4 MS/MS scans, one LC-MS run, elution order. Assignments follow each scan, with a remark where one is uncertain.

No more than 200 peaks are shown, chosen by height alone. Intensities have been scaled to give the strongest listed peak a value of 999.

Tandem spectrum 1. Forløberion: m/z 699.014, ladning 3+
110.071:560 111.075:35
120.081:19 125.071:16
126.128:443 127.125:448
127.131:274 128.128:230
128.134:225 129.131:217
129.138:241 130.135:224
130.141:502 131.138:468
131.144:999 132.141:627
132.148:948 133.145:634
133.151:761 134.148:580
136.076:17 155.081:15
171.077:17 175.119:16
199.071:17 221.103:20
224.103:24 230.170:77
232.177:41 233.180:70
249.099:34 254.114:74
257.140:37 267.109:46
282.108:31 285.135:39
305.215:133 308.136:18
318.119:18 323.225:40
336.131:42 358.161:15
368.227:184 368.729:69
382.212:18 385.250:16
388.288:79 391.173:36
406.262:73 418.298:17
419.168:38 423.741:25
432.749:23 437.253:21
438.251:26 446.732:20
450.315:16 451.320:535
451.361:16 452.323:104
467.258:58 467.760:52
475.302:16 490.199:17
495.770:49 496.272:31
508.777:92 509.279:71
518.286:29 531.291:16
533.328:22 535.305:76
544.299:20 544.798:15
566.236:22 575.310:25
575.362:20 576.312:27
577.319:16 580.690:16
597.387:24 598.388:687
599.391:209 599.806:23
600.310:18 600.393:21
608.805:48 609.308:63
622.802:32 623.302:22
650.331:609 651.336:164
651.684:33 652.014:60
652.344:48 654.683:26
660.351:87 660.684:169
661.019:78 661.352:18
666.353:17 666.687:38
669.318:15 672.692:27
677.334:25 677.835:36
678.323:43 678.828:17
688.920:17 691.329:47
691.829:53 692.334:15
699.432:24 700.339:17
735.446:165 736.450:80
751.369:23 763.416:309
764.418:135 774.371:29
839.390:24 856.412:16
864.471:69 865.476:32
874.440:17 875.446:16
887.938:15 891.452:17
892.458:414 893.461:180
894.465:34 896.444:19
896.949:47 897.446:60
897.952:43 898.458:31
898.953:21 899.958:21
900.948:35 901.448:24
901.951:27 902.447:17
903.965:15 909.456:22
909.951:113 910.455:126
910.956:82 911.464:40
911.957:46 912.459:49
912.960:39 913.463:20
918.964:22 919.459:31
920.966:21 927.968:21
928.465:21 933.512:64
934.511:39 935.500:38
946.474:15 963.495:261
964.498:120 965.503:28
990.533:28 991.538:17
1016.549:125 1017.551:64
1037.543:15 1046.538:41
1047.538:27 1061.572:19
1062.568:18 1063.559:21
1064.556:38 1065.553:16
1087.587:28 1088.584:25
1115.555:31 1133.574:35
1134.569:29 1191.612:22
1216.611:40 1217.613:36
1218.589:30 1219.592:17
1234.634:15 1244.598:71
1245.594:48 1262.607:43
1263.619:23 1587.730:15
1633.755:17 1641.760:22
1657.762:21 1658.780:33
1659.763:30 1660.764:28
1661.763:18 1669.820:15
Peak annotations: 451.320 -> y1 +K(tmtpro), 598.388 -> y2 +F, 735.446 -> y3 +H, 368.227 -> y3 2+, 432.749 -> y4 2+ +E, 406.262 -> b1 +(tmtpro)-T, 535.305 -> b2 +E, 650.331 -> b3 +D, 763.416 -> b4 +L, 892.458 -> b5 +E, 963.495 -> b6 +A, 423.741 -> y4-H2O 2+, 933.512 -> y5-H3PO4, 467.258 -> y5-H3PO4 2+, 1234.634 -> y8-H3PO4, 874.440 -> b5-H2O, 1046.538 -> b7-H2O, 1133.574 -> b8-H3PO4, 1262.607 -> b9-H3PO4, 935.500 -> a6, 666.353 -> p-H3PO4 3+, 249.099 -> internal-EH-H2O, 257.140 -> internal-HF-CO, 267.109 -> internal-EH, 285.135 -> internal-HF, 358.161 -> internal-EDL, 110.071 -> imm. H, 120.081 -> imm. F, 305.215 -> cleaved tag, 126.128 -> reporter ion, 127.125 -> reporter ion, 127.131 -> reporter ion, 128.128 -> reporter ion, 128.134 -> reporter ion, 129.131 -> reporter ion, 129.138 -> reporter ion, 130.135 -> reporter ion, 130.141 -> reporter ion, 131.138 -> reporter ion, 131.144 -> reporter ion, 132.141 -> reporter ion, 132.148 -> reporter ion, 133.145 -> reporter ion, 133.151 -> reporter ion, 134.148 -> reporter ion, 111.075 -> imm. H iso1, 368.729 -> y3 2+ iso1, 452.323 -> y1 iso1, 467.760 -> y5-H3PO4 2+ iso1, 599.391 -> y2 iso1, 600.393 -> y2 iso2, 651.336 -> b3 iso1, 652.344 -> b3 iso2, 666.687 -> p-H3PO4 3+ iso1, 736.450 -> y3 iso1, 764.418 -> b4 iso1, 875.446 -> b5-H2O iso1, 893.461 -> b5 iso1, 894.465 -> b5 iso2, 934.511 -> y5-H3PO4 iso1, 964.498 -> b6 iso1, 965.503 -> b6 iso2, 1047.538 -> b7-H2O iso1, 1134.569 -> b8-H3PO4 iso1, 1263.619 -> b9-H3PO4 iso1
Assignment: (tmtpro)-TEDLEATS(ph)EHFK(tmtpro)
P(correct): 0.98
Theoretical neutral mass: 2094.0168 Da | Cleavages seen: 10 of 11

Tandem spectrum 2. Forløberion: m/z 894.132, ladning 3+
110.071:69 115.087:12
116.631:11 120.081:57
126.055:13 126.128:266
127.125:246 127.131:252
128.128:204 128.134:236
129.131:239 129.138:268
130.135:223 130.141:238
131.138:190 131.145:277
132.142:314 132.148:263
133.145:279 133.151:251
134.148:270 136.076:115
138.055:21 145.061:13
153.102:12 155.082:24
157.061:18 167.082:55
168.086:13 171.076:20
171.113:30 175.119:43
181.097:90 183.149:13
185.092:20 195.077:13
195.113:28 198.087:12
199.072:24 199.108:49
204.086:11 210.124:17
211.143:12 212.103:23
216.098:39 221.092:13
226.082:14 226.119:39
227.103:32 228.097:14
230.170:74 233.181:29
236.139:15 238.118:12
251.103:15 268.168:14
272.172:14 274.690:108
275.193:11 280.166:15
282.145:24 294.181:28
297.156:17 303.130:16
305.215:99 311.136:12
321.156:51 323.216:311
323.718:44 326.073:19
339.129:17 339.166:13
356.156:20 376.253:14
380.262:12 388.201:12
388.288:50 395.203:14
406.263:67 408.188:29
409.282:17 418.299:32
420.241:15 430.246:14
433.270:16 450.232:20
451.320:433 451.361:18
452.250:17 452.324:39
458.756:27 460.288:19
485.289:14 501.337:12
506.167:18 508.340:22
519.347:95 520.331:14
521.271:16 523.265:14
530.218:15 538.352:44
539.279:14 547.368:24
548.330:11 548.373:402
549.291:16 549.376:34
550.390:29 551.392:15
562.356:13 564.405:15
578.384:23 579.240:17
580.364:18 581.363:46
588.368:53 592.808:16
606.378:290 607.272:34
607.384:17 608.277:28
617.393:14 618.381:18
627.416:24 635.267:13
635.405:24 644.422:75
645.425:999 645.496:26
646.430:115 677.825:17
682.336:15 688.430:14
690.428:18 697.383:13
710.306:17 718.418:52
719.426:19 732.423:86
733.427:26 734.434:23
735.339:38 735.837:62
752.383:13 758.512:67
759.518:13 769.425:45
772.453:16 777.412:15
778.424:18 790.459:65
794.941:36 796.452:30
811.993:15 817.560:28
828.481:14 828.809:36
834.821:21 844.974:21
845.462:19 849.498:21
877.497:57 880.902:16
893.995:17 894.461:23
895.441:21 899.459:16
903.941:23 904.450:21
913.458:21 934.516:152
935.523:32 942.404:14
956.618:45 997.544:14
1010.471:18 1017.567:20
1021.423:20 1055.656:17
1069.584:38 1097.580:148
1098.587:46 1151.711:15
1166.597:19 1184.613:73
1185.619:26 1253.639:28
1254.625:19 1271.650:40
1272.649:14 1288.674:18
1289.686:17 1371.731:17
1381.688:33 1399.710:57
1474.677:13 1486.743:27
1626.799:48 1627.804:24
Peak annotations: 451.320 -> y1 +K(tmtpro), 548.373 -> y2 +P, 274.690 -> y2 2+, 645.425 -> y3 +P, 323.216 -> y3 2+, 758.512 -> y4 +L, 956.618 -> y6 +PT, 406.263 -> b1 +(tmtpro)-T, 519.347 -> b2 +L, 606.378 -> b3 +S, 790.459 -> b5 +PS, 877.497 -> b6 +S, 934.516 -> b7 +G, 1097.580 -> b8 +Y, 1184.613 -> b9 +S, 1271.650 -> b10 +S, 1399.710 -> b11 +Q, 1486.743 -> b12 +S, 627.416 -> y3-H2O, 520.331 -> y7-H3PO4 2+, 501.337 -> b2-H2O, 588.368 -> b3-H2O, 772.453 -> b5-H2O, 1166.597 -> b9-H2O, 1253.639 -> b10-H2O, 1381.688 -> b11-H2O, 1626.799 -> b14-H3PO4, 578.384 -> a3, 849.498 -> a6, 1069.584 -> a8, 145.061 -> internal-SG, 167.082 -> internal-SP-H2O, 171.113 -> internal-PT-CO, 181.097 -> internal-PT-H2O, 183.149 -> internal-LP-CO, 185.092 -> internal-SP, 195.113 -> internal-PP, 198.087 -> internal-SQ-H2O, 199.108 -> internal-PT, 211.143 -> internal-LP, 216.098 -> internal-SQ, 221.092 -> internal-GY, 251.103 -> internal-YS, 303.130 -> internal-SSQ, 326.073 -> internal-SGT(ph), 579.240 -> internal-PSSGYS, 136.076 -> imm. Y, 305.215 -> cleaved tag, 126.128 -> reporter ion, 127.125 -> reporter ion, 127.131 -> reporter ion, 128.128 -> reporter ion, 128.134 -> reporter ion, 129.131 -> reporter ion, 129.138 -> reporter ion, 130.135 -> reporter ion, 130.141 -> reporter ion, 131.138 -> reporter ion, 131.145 -> reporter ion, 132.142 -> reporter ion, 132.148 -> reporter ion, 133.145 -> reporter ion, 133.151 -> reporter ion, 134.148 -> reporter ion, 168.086 -> internal-SP-H2O iso1, 275.193 -> y2 2+ iso1, 323.718 -> y3 2+ iso1, 452.324 -> y1 iso1, 549.376 -> y2 iso1, 607.384 -> b3 iso1, 646.430 -> y3 iso1, 759.518 -> y4 iso1, 935.523 -> b7 iso1, 1098.587 -> b8 iso1, 1185.619 -> b9 iso1, 1272.649 -> b10 iso1, 1627.804 -> b14-H3PO4 iso1
Assignment: (tmtpro)-TLSPSSGYSSQSGT(ph)PTLPPK(tmtpro)
P(correct): 0.90
Other contenders: (tmtpro)-TLSPSSGYSSQS(ph)GTPTLPPK(tmtpro), 0.10
Localization is not certain.
Theoretical neutral mass: 2679.3654 Da | Cleavages seen: 16 of 19

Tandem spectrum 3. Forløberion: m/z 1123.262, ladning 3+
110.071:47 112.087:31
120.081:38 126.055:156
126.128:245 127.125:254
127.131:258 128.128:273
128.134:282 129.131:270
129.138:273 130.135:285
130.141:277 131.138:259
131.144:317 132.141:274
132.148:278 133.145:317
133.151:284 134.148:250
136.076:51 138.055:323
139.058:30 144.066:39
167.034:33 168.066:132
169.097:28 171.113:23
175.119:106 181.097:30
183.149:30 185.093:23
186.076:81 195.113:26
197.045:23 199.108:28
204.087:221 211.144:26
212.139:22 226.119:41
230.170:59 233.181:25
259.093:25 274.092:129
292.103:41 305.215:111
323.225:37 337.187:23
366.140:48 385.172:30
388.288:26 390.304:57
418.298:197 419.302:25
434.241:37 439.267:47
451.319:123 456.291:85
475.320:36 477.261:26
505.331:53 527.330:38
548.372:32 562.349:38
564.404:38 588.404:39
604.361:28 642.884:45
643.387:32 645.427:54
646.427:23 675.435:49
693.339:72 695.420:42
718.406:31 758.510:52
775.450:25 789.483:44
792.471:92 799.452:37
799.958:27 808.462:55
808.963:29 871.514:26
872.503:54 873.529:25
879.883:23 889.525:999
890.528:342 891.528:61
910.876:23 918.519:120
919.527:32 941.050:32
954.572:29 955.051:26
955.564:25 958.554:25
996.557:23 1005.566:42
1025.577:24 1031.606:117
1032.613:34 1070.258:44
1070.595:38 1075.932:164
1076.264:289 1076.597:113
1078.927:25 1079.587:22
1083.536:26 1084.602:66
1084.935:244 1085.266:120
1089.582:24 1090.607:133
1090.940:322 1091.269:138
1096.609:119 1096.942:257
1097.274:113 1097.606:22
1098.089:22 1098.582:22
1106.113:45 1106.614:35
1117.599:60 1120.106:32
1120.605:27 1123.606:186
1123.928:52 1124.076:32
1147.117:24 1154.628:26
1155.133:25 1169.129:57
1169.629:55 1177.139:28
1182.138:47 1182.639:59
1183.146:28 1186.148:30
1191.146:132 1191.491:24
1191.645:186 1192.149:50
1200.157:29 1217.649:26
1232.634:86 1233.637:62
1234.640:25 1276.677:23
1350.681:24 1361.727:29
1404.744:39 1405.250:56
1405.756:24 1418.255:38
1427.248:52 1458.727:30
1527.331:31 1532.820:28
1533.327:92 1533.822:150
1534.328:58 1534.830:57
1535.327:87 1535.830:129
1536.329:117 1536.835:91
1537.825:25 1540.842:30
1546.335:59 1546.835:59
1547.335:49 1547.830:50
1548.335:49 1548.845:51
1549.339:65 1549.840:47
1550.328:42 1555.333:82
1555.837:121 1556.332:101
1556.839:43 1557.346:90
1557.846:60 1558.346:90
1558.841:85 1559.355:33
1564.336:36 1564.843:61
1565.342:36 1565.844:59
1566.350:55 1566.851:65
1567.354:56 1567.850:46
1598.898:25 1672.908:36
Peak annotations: 175.119 -> y1 +R, 456.291 -> y4 +PLA, 527.330 -> y5 +A, 695.420 -> y7 +PA, 792.471 -> y8 +P, 889.525 -> y9 +P, 418.298 -> b1 +(tmtpro)-L, 505.331 -> b2 +S, 562.349 -> b3 +G, 675.435 -> b4 +I, 789.483 -> b5 +N, 918.519 -> b6 +E, 1031.606 -> b7 +I, 642.884 -> b9 2+ +PR, 808.462 -> b12 2+ +PFS, 955.051 -> b15 2+ +PPV, 1005.566 -> b16 2+ +T, 1106.113 -> b18 2+ +SN, 439.267 -> y4-NH3, 775.450 -> y8-NH3, 872.503 -> y9-NH3, 958.554 -> y10-H3PO4, 1361.727 -> y14-H3PO4, 1120.106 -> y22-H3PO4 2+, 1598.898 -> b12-NH3, 799.452 -> b12-H2O 2+, 996.557 -> b16-H2O 2+, 1191.146 -> b20-H3PO4 2+, 390.304 -> a1, 890.528 -> a6, 1090.607 -> p-H3PO4 3+, 1117.599 -> p-NH3 3+, 169.097 -> internal-PA, 171.113 -> internal-GI, 183.149 -> internal-IP-CO, 185.093 -> internal-SP, 195.113 -> internal-PP, 211.144 -> internal-IP, 337.187 -> internal-PPAA, 434.241 -> internal-PPPAA, 112.087 -> imm. R-NH3, 120.081 -> imm. F, 305.215 -> cleaved tag, 126.128 -> reporter ion, 127.125 -> reporter ion, 127.131 -> reporter ion, 128.128 -> reporter ion, 128.134 -> reporter ion, 129.131 -> reporter ion, 129.138 -> reporter ion, 130.135 -> reporter ion, 130.141 -> reporter ion, 131.138 -> reporter ion, 131.144 -> reporter ion, 132.141 -> reporter ion, 132.148 -> reporter ion, 133.145 -> reporter ion, 133.151 -> reporter ion, 134.148 -> reporter ion, 419.302 -> b1 iso1, 643.387 -> b9 2+ iso1, 799.958 -> b12-H2O 2+ iso1, 808.963 -> b12 2+ iso1, 891.528 -> a6 iso1, 919.527 -> b6 iso1, 1032.613 -> b7 iso1, 1090.940 -> p-H3PO4 3+ iso1, 1091.269 -> p-H3PO4 3+ iso2, 1106.614 -> b18 2+ iso1, 1120.605 -> y22-H3PO4 2+ iso1, 1191.645 -> b20-H3PO4 2+ iso1, 1192.149 -> b20-H3PO4 2+ iso2
Assignment: (tmtpro)-LSGINEIPRPFSPPVTSNTS(ph)PPPAAPLAR
P(correct): 0.98
Theoretical neutral mass: 3366.7662 Da | Cleavages seen: 18 of 28

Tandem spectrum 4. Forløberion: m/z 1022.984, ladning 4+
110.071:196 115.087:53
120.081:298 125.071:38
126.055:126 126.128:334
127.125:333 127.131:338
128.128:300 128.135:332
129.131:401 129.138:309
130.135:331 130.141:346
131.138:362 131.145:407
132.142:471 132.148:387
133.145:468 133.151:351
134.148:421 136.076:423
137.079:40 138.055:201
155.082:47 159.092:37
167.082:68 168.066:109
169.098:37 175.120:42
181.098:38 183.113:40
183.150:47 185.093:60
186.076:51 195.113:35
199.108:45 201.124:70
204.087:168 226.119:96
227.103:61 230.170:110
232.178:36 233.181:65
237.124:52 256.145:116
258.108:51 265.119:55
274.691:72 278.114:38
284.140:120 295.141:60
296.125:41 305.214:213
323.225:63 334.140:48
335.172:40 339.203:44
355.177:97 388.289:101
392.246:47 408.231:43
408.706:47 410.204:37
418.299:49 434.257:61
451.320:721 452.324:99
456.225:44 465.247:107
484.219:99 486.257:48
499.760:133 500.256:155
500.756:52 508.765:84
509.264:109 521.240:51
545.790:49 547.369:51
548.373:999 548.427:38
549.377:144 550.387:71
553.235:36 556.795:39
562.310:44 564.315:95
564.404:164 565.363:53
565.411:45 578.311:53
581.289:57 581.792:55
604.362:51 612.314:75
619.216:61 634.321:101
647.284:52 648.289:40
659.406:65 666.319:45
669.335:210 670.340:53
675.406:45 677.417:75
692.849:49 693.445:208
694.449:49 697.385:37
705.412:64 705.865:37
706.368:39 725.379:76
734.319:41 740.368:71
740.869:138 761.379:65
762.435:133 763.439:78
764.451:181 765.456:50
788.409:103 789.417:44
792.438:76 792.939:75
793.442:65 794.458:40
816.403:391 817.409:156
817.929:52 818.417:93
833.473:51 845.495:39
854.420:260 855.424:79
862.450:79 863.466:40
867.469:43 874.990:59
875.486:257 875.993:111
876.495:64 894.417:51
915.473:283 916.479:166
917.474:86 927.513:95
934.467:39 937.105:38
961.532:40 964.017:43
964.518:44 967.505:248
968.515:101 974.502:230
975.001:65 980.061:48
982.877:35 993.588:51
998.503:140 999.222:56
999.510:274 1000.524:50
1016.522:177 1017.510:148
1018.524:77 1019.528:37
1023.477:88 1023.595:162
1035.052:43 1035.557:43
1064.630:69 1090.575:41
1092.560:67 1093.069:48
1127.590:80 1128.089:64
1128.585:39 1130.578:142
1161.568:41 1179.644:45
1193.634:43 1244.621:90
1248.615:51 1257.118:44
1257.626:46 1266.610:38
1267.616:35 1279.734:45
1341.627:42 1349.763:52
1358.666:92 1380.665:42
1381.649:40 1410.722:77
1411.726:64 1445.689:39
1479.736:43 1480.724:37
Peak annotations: 451.320 -> y1 +K(tmtpro), 564.404 -> y2 +L, 693.445 -> y3 +E, 1064.630 -> y7, 1179.644 -> y8 +D, 1349.763 -> y10 +AV, 792.438 -> y12 2+ +PH, 465.247 -> b1 +(tmtpro)-C(cam), 612.314 -> b2 +F, 669.335 -> b3 +G, 816.403 -> b4 +F, 915.473 -> b5 +V, 1016.522 -> b6 +T, 1266.610 -> b8 +YS, 1380.665 -> b9 +N, 1479.736 -> b10 +V, 1161.568 -> b7-H2O, 1248.615 -> b8-H2O, 788.409 -> a4, 998.503 -> p-H3PO4 4+, 258.108 -> internal-ADA, 110.071 -> imm. H, 120.081 -> imm. F, 136.076 -> imm. Y, 305.214 -> cleaved tag, 126.128 -> reporter ion, 127.125 -> reporter ion, 127.131 -> reporter ion, 128.128 -> reporter ion, 128.135 -> reporter ion, 129.131 -> reporter ion, 129.138 -> reporter ion, 130.135 -> reporter ion, 130.141 -> reporter ion, 131.138 -> reporter ion, 131.145 -> reporter ion, 132.142 -> reporter ion, 132.148 -> reporter ion, 133.145 -> reporter ion, 133.151 -> reporter ion, 134.148 -> reporter ion, 137.079 -> imm. Y iso1, 452.324 -> y1 iso1, 565.411 -> y2 iso1, 670.340 -> b3 iso1, 694.449 -> y3 iso1, 789.417 -> a4 iso1, 792.939 -> y12 2+ iso1, 793.442 -> y12 2+ iso2, 817.409 -> b4 iso1, 818.417 -> b4 iso2, 916.479 -> b5 iso1, 917.474 -> b5 iso2, 1267.616 -> b8 iso1
Assignment: (tmtpro)-C(cam)FGFVTYSNVEEADAAMAAS(ph)PHAVDGNTVELK(tmtpro)
P(correct): 0.75
Other contenders: (tmtpro)-C(cam)FGFVTYS(ph)NVEEADAAMAASPHAVDGNTVELK(tmtpro), 0.10
Localization is not certain.

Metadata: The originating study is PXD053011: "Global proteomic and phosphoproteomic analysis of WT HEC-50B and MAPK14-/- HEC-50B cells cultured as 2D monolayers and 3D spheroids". The sample material stems from Homo sapiens. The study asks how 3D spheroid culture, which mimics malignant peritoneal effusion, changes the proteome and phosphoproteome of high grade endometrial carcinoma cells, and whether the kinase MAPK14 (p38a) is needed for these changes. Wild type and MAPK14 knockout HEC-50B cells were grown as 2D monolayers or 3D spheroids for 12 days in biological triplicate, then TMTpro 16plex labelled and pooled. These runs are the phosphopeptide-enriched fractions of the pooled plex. CSK lysis, reduction/alkylation, LysC/trypsin digestion, TMTpro 16plex labelling, pooling, high pH reversed-phase fractionation, Fe-NTA phosphopeptide enrichment; nanoLC on Aurora C18, 100 min gradient, Orbitrap Exploris 480 turboTMTpro, HCD. Sample conditions: strain: HEC-50B; material: cells; time: 12 days culture; extract: phosphopeptides (Fe-NTA enrichment); mixed conditions: wild type and MAPK14 knockout, 2D monolayer and 3D spheroid; fraction: 4. Digested with trypsin. The measurements used Orbitrap Exploris 480 as the mass spectrometer and HCD for fragmentation.